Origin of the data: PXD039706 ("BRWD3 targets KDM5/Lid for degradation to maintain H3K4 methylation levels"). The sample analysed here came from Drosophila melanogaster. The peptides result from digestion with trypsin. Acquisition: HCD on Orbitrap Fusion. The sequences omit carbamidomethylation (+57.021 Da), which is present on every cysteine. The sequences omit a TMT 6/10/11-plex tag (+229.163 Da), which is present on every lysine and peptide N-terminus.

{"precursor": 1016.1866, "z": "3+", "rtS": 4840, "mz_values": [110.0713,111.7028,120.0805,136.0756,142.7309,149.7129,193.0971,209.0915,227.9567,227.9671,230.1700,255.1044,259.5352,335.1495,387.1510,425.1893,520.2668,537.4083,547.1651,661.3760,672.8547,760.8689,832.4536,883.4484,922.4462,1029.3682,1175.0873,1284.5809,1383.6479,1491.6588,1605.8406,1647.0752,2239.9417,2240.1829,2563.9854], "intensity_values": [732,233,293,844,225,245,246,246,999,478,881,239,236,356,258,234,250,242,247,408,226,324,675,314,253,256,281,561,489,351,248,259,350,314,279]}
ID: FTEEIKDNLDVPEGGPIHFDCR
How sure: uncertain
Measured neutral mass: 3045.538 Da
Explained peaks:
110.07: H immonium
120.08: F immonium
230.17: intact tag
335.15: y2
661.38: b7 2+
832.45: b10 2+
1284.58: y11
1383.65: y12